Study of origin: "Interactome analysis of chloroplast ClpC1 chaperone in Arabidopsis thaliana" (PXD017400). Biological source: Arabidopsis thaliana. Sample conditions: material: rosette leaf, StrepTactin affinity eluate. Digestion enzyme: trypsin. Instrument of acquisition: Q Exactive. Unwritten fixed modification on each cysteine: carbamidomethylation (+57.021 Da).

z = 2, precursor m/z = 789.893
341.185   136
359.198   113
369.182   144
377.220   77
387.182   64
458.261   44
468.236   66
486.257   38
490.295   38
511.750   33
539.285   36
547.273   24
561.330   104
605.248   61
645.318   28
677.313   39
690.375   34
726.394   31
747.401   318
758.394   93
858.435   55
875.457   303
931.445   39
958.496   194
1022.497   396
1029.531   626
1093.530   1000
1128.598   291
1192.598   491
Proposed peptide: EGSIVAM[Oxidation]QGEALTTR (99%)
Modifications: oxidation on M7; Bonds covered: 9 of 14; Observed mass: 1577.771 Da; Order not fixed by the main ion series: E1-I4, T13-R15
Peak identities:
359.198  y3-H2O
369.182  b4-H2O
377.220  y3
387.182  b4
458.261  a5
486.257  b5
490.295  y4
511.750  y9^2
539.285  b6-H2O
547.273  y10^2
561.330  y5
690.375  y6
747.401  y7
858.435  y8-NH3
875.457  y8
958.496  y9-CH4SO
1022.497  y9
1029.531  y10-CH4SO
1093.530  y10
1128.598  y11-CH4SO
1192.598  y11